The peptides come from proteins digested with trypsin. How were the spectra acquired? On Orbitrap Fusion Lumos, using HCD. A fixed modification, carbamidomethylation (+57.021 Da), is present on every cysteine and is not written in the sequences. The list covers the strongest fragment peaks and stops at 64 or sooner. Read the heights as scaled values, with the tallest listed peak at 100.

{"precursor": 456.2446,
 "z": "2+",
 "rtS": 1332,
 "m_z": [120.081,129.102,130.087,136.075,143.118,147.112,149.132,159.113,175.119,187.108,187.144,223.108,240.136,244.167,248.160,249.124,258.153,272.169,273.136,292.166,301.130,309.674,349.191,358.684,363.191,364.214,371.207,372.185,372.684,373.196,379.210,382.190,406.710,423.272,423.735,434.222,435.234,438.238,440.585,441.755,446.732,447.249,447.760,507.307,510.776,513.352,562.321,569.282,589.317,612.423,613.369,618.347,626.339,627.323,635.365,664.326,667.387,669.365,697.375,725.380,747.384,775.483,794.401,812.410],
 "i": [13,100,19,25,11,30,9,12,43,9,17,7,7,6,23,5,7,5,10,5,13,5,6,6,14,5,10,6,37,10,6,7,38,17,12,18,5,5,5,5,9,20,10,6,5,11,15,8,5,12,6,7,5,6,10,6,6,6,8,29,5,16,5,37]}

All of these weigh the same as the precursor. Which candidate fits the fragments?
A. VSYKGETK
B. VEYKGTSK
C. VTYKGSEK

Pick A, VSYKGETK. Match counts for b and y ions: 10 for A, 3 for B and 4 for C.

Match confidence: 0.99
Fragment annotation:
y1 147.112
y2 248.160
y4 434.222
y5 562.321
y6 725.380
y6++ 363.191
y7 812.410
y7++ 406.710
b2 187.108
b6 664.326
y1-H2O 129.102
y1-NH3 130.087
y7-H2O 794.401
a2 159.113
precursor-H2O++ 447.249
imm. Y 136.075